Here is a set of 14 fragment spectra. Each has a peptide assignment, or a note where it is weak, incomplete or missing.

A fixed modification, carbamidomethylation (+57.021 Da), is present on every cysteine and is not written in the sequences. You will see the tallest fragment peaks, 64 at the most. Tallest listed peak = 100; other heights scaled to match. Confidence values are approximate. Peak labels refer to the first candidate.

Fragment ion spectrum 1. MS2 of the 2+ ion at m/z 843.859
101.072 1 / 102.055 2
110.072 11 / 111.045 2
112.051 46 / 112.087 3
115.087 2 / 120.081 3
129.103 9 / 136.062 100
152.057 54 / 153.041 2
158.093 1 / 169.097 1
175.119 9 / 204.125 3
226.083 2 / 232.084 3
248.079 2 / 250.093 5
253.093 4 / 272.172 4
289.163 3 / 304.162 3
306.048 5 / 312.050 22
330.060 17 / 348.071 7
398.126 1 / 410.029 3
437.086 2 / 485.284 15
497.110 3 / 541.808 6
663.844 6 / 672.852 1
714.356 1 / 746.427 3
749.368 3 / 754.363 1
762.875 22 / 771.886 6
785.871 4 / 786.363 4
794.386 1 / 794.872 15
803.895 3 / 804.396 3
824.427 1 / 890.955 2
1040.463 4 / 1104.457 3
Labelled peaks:
E immonium	102.06
R-NH3 immonium	112.09
y1-NH3	158.09
y1	175.12
y3	289.16
y5	485.28
y11-H3PO4++	541.81
y13-H3PO4++	663.84
prec-H3PO4++	794.87
b10-H3PO4	1104.46
Candidate: M(ox)DEDSTGRLT(ph)PVGGR
Assignment confidence: likely
Alternatives: M(ox)DEDS(ph)TGRLTPVGGR [unlikely]; M(ox)DEDST(ph)GRLTPVGGR [unlikely]
Neutral mass: 1685.703 Da

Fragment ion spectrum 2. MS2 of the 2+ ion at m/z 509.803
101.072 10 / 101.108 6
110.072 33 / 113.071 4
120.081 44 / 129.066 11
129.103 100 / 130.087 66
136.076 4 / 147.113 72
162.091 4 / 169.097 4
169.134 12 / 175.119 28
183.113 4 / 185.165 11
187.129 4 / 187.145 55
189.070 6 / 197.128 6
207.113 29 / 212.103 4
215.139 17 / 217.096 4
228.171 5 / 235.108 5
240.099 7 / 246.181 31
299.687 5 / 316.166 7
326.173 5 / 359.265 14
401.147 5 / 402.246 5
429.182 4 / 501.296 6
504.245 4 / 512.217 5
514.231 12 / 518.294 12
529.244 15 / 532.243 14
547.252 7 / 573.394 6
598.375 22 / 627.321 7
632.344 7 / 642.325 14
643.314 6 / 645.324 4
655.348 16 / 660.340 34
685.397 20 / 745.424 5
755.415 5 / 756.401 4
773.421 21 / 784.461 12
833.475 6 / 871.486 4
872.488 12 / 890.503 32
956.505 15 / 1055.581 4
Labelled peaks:
a1	101.11
y1-H2O	129.10
y1-NH3	130.09
y1	147.11
b2-NH3	169.10
y2-H2O	228.17
y2	246.18
y3	359.27
b4-NH3	429.18
prec-NH3++	501.30
b5-H2O	529.24
b5	547.25
y5	573.39
a6	632.34
b6-H2O	642.33
b6-NH3	643.31
b6	660.34
a7	745.42
b7-H2O	755.42
b7-NH3	756.40
b7	773.42
y7	833.48
b8	872.49
y8	890.50
Candidate: KGMETLLVK
Assignment confidence: confident
Alternatives: nothing close
Mods: none | Cleavages seen: 7 of 8 | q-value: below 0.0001 | Neutral mass: 1017.591 Da | Stretches of unproven order: M3-E4

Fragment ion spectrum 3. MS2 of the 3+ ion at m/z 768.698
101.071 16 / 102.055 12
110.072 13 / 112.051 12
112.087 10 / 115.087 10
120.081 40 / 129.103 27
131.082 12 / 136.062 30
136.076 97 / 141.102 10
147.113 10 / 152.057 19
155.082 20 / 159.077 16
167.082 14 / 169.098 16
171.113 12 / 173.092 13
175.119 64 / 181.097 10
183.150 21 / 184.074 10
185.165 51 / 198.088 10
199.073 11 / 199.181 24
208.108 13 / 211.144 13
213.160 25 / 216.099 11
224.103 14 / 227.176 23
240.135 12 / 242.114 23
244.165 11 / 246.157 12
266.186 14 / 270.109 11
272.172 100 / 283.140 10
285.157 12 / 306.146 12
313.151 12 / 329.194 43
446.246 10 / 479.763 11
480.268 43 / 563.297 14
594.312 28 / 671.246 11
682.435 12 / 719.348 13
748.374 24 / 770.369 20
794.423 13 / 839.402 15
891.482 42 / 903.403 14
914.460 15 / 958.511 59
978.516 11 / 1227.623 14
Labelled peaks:
H immonium	110.07
R-NH3 immonium	112.09
F immonium	120.08
a2	131.08
b2	159.08
y1	175.12
b3-H2O	242.11
y2	246.16
int(IGN)	285.16
b4-H2O	313.15
y8++	446.25
y4	480.27
y5	594.31
y7	794.42
y8	891.48
y9	978.52
Candidate: SATATS(ph)FAIGNGPASPTVNPHAR
Assignment confidence: unlikely
Alternatives: SAT(ph)ATSFAIGNGPASPTVNPHAR [unlikely]; SATAT(ph)SFAIGNGPASPTVNPHAR [unlikely]; SATATSFAIGNGPAS(ph)PTVNPHAR [unlikely]
Neutral mass: 2303.072 Da

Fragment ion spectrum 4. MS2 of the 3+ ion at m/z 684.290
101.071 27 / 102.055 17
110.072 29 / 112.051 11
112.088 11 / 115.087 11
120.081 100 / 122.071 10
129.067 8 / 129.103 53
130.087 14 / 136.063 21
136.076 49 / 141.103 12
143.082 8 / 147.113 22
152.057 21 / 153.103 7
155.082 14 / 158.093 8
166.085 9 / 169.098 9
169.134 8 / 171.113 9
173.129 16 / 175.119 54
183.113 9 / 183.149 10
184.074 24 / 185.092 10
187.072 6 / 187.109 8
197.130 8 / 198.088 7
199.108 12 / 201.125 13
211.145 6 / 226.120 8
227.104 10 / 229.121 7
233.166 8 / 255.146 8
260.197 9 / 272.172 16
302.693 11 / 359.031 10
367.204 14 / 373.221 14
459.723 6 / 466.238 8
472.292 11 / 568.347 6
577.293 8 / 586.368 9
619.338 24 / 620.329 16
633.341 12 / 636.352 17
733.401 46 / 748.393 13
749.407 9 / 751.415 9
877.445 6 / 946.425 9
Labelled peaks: none made
Candidate: none found
Neutral mass: 2049.848 Da

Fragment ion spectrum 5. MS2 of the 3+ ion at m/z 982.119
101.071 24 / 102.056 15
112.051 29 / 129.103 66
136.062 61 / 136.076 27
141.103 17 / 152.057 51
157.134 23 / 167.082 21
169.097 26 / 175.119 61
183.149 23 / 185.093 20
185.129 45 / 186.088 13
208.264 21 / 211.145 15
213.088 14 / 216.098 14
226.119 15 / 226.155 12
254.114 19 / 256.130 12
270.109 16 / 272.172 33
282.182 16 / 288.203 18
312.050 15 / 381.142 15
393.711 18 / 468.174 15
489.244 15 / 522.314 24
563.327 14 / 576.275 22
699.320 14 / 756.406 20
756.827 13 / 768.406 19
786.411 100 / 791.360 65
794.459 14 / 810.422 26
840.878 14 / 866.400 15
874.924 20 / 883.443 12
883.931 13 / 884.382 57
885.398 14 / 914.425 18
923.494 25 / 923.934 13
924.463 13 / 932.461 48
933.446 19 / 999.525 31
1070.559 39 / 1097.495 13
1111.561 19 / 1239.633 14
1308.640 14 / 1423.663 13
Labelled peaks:
Q immonium	101.07
E immonium	102.06
y1	175.12
int(AGG)	186.09
b2	226.16
int(PLA)	282.18
y8-H3PO4++	393.71
y5-H3PO4	489.24
y6-H3PO4	576.28
y8-H3PO4	786.41
b7	794.46
y8	884.38
b8	923.49
b19-H3PO4++	932.46
y11-H3PO4	999.53
y12-H3PO4	1070.56
y11	1097.50
b10	1111.56
b11	1239.63
b12-H3PO4	1308.64
y15-H2O	1423.66
Candidate: KPLAQQQETSQS(ph)PSSVAGGVPLSGT(ph)SSR
Assignment confidence: unlikely
Alternatives: KPLAQQQETSQS(ph)PSSVAGGVPLSGTSS(ph)R [unlikely]; KPLAQQQETSQS(ph)PSSVAGGVPLSGTS(ph)SR [unlikely]; KPLAQQQETSQSPSS(ph)VAGGVPLSGT(ph)SSR [unlikely]
Neutral mass: 2943.335 Da

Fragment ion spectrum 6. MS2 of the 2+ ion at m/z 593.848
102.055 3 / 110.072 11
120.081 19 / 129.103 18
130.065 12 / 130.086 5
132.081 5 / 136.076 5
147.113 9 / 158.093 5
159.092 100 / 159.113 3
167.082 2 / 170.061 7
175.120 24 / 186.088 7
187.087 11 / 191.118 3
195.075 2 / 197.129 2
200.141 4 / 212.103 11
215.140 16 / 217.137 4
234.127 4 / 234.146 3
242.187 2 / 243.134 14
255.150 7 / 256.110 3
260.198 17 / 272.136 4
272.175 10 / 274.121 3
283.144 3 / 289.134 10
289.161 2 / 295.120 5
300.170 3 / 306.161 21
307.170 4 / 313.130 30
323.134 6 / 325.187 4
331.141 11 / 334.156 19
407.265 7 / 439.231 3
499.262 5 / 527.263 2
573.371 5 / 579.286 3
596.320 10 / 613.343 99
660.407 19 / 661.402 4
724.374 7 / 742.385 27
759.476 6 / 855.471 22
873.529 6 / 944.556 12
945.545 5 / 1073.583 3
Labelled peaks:
E immonium	102.06
y1-NH3	158.09
y1	175.12
a2	215.14
b2	243.13
y5	573.37
y6	660.41
y7	759.48
y8	873.53
y9	944.56
y10	1073.58
Candidate: LEANVSTILAR
Assignment confidence: probable
Alternatives: nothing close
Mods: none | Cleavages seen: 7 of 10 | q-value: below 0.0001 | Neutral mass: 1185.681 Da | Stretches of unproven order: T7-A10

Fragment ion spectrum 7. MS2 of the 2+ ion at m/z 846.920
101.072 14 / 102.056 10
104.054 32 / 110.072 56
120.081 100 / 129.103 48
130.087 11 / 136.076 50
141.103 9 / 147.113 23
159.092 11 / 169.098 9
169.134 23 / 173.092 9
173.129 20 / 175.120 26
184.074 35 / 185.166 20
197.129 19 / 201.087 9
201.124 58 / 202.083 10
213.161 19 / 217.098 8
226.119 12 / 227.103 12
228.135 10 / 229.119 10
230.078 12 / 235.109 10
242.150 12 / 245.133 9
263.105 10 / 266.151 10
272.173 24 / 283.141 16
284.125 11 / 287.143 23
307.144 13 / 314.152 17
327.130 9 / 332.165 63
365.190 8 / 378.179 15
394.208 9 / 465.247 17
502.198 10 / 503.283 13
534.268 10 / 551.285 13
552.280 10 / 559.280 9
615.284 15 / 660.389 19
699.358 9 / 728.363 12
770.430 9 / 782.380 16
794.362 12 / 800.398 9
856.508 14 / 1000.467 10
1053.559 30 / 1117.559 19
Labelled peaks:
Q immonium	101.07
M immonium	104.05
y1-H2O	129.10
y1-NH3	130.09
y1	147.11
a2	173.13
b2	201.12
int(PAD)	284.13
b3-H2O	314.15
b3	332.17
int(PADM(ox)A)	502.20
y4	503.28
y10++	559.28
int(PADM(ox)AL)	615.28
y10-CH4SO	1053.56
y10	1117.56
Candidate: SLMMLPADM(ox)ALIQDK
Assignment confidence: probable
Alternatives: nothing close
Mods: oxidation on M9 | Cleavages seen: 5 of 14 | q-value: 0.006 | Neutral mass: 1691.825 Da | Stretches of unproven order: S1-L2, M4-L5, P6-L11, I12-D14

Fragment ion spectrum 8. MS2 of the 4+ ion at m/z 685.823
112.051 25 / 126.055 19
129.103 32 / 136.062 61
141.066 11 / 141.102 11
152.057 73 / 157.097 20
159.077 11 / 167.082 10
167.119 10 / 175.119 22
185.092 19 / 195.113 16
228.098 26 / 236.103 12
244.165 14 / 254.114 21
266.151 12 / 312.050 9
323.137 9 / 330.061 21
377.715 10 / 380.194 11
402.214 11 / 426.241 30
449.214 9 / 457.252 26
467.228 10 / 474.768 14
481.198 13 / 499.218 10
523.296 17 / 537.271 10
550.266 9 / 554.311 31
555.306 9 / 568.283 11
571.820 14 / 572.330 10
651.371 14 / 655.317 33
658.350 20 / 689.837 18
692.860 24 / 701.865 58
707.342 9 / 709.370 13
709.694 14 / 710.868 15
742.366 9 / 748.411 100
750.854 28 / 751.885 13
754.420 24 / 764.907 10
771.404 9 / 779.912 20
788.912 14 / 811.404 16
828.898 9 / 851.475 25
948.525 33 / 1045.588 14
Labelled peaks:
b2-H2O	141.07
b2	159.08
y1	175.12
b3-H2O	228.10
int(PPA)	266.15
int(PPAGG)	380.19
int(SSAR)	402.21
y5	457.25
int(PPAGGS)	467.23
b6-H2O	499.22
int(PSSPPA)	537.27
y6	554.31
y14-H3PO4++	658.35
y15-H3PO4++	701.87
y14++	707.34
y8	748.41
y15++	750.85
y17-H3PO4++	779.91
y17++	828.90
Candidate: ASSPSSPPAGGSTGVSSARPSS(ph)PPPPGGAR
Assignment confidence: possible
Alternatives: ASSPSSPPAGGSTGVSSARPS(ph)SPPPPGGAR [unlikely]; ASSPSSPPAGGSTGVSS(ph)ARPSSPPPPGGAR [unlikely]
Neutral mass: 2739.263 Da

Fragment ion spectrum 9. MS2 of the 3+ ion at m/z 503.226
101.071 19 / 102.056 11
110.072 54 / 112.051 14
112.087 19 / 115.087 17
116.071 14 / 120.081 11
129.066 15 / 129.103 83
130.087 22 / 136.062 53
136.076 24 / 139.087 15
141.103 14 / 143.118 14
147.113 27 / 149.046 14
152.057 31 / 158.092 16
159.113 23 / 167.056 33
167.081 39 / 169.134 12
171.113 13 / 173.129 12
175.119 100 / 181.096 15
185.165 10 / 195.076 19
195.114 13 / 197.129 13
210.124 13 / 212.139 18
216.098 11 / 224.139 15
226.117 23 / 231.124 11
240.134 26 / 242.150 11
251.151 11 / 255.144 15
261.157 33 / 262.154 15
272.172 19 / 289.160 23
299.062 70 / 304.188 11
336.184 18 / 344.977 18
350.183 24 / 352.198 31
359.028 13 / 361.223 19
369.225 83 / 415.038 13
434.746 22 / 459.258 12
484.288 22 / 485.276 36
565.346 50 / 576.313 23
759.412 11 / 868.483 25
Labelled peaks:
a1	101.07
R-NH3 immonium	112.09
y1-NH3	158.09
y1	175.12
y2	262.15
y3	361.22
b4	485.28
y5	576.31
Candidate: QRSLS(ph)VT(ph)SQVSR
Assignment confidence: likely
Alternatives: QRS(ph)LSVT(ph)SQVSR [unlikely]; QRS(ph)LS(ph)VTSQVSR [unlikely]
Neutral mass: 1506.656 Da

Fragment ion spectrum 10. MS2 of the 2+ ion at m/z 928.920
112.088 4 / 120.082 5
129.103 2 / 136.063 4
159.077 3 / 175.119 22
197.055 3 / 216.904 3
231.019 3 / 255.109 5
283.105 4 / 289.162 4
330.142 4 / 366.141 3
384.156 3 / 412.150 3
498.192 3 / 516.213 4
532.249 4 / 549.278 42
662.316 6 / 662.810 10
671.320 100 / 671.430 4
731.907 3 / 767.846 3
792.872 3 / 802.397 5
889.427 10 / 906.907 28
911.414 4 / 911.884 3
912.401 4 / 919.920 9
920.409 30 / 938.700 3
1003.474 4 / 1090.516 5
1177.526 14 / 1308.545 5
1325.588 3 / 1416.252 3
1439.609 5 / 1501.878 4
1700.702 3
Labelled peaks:
R-NH3 immonium	112.09
F immonium	120.08
b2	159.08
y1	175.12
b3-H2O	255.11
y2	289.16
b4	330.14
b5-NH3	384.16
b6-H2O	498.19
b6	516.21
y4-NH3	532.25
y4	549.28
y12-H2O++	662.32
y12-NH3++	662.81
y12++	671.32
y15++	792.87
y7-NH3	802.40
y8-NH3	889.43
prec-H2O++	919.92
prec-NH3++	920.41
y9-NH3	1003.47
y10-NH3	1090.52
y11-NH3	1177.53
b14	1308.55
Candidate: TGNGADFSSNSGGRPYNR
Assignment confidence: probable
Alternatives: nothing close
Mods: none | Cleavages seen: 7 of 17 | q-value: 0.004 | Neutral mass: 1855.825 Da | Stretches of unproven order: T1-G2, A5-D6, F7-R14, P15-Y16

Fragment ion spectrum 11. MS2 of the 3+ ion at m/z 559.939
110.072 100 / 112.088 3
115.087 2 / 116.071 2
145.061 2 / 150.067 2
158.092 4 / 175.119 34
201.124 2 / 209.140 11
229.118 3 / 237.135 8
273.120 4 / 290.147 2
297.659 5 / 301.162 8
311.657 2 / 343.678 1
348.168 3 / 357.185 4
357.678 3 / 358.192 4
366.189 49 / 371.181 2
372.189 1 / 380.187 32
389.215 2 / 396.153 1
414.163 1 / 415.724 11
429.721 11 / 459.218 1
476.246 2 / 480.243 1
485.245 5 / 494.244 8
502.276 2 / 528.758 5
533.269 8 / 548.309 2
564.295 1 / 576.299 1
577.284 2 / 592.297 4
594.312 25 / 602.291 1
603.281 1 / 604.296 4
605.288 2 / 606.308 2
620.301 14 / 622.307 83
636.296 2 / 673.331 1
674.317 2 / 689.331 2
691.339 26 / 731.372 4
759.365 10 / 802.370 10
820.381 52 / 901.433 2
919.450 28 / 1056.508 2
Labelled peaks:
H immonium	110.07
R-NH3 immonium	112.09
b2	145.06
y1-NH3	158.09
y1	175.12
int(VE-CO)	201.12
int(HV-CO)	209.14
int(VE)	229.12
int(HV)	237.14
y2-NH3	273.12
y2	290.15
b3	301.16
b6++	311.66
b7-H2O++	371.18
y3-NH3	372.19
b7++	380.19
y3	389.22
b8++	429.72
y4-NH3	459.22
y4	476.25
b5	485.25
b9++	494.24
y10++	528.76
y5	533.27
a6	594.31
y6-H2O	602.29
b6-H2O	604.30
y6	620.30
b6	622.31
b13-H2O++	636.30
y7-H2O	673.33
y7-NH3	674.32
y13++	689.33
y7	691.34
a7	731.37
b7	759.37
y8-H2O	802.37
y8	820.38
y9-H2O	901.43
y9	919.45
y10	1056.51
Candidate: GSRPSHHVEASGSVDR
Assignment confidence: confident
Alternatives: nothing close
Mods: none | Cleavages seen: 13 of 15 | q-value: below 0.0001 | Neutral mass: 1676.795 Da | Stretches of unproven order: G1-S2, P4-S5

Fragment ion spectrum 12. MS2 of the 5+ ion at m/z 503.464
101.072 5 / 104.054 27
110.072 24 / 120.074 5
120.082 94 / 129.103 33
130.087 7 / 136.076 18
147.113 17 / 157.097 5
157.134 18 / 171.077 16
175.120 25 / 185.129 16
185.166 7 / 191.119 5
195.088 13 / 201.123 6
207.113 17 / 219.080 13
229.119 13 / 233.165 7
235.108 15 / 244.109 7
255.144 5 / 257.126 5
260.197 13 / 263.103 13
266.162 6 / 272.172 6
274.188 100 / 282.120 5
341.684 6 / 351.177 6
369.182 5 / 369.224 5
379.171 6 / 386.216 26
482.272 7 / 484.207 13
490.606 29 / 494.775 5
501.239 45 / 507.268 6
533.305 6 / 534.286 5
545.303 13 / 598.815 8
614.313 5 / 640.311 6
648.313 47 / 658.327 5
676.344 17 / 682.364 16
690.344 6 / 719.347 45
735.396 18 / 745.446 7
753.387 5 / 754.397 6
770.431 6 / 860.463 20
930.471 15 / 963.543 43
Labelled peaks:
M immonium	104.05
H immonium	110.07
y1	175.12
y2	274.19
int(SGH)	282.12
y6++	341.68
b4-H2O	369.18
int(PSGH)	379.17
y9++	482.27
b5-NH3	484.21
y14+++	490.61
b5	501.24
int(PSGHK)	507.27
y15+++	534.29
y5	545.30
b6	614.31
y6	682.36
y14++	735.40
y7	753.39
y9	963.54
Candidate: LGSENLALDMPSGHKPLAHGVDVR
Assignment confidence: probable
Alternatives: nothing close
Mods: none | Cleavages seen: 10 of 23 | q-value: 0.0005 | Neutral mass: 2512.284 Da | Stretches of unproven order: L1-N5, A7-D9, P11-K15, P16-L17, G20-D22

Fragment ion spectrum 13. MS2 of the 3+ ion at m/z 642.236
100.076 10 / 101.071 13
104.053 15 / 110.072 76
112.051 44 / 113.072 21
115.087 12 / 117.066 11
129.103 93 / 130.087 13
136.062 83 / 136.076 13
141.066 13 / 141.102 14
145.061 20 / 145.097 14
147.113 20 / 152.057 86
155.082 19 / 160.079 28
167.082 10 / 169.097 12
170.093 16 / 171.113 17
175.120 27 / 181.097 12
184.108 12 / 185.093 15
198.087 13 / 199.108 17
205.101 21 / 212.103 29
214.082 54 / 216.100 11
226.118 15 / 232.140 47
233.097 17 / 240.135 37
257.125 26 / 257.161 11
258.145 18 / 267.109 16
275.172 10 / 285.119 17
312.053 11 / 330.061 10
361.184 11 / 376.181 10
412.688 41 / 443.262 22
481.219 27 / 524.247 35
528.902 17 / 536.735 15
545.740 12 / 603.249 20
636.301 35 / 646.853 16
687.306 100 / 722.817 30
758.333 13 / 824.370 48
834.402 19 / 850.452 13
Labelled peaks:
H immonium	110.07
a2	117.07
Y immonium	136.08
b2	145.06
y1	175.12
y3++	181.10
b3-H3PO4	214.08
y2	232.14
b4-H3PO4	285.12
y3	361.18
y6++	412.69
y7++	481.22
y4	524.25
y8-H2O++	536.74
y8++	545.74
y9++	603.25
y5	687.31
y12-H3PO4++	722.82
y13-H3PO4++	758.33
y6	824.37
Candidate: SGS(ph)AAS(ph)VDEHHYYEGR
Assignment confidence: likely
Alternatives: S(ph)GSAAS(ph)VDEHHYYEGR [unlikely]
Neutral mass: 1923.686 Da

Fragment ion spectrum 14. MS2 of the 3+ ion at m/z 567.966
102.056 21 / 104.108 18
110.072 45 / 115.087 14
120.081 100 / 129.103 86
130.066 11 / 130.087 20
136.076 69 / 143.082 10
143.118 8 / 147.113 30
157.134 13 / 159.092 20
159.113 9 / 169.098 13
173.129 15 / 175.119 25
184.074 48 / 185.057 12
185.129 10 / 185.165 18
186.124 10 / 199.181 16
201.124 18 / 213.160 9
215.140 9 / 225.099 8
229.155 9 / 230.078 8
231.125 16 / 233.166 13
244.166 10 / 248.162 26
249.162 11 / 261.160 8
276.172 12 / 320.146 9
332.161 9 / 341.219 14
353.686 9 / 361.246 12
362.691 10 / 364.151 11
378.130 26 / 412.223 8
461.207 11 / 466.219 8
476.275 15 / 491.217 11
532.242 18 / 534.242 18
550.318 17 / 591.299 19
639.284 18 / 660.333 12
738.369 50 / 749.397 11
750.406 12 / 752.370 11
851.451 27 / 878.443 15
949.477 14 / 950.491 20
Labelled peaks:
H immonium	110.07
F immonium	120.08
y1-H2O	129.10
y1-NH3	130.09
y1	147.11
b2	230.08
y2	248.16
b6++	320.15
y3	361.25
int(FDD)	378.13
y4	476.28
int(IFDD)	491.22
b5-H2O	534.24
y5	591.30
b6	639.28
y6	738.37
b7	752.37
b8	851.45
Candidate: DNGKHSLVIFDDLTK
Assignment confidence: confident
Alternatives: nothing close
Mods: none | Cleavages seen: 10 of 14 | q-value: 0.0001 | Neutral mass: 1700.876 Da | Stretches of unproven order: D1-N2, G3-S6

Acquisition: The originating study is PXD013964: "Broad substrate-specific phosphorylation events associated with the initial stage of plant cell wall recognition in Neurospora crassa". Origin (species): Neurospora crassa. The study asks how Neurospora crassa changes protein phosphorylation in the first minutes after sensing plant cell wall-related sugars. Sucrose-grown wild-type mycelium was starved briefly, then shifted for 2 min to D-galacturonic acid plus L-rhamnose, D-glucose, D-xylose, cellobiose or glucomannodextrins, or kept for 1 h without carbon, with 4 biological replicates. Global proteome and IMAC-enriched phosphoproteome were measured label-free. Proteolysis: trypsin. Acquisition instrument: Q Exactive.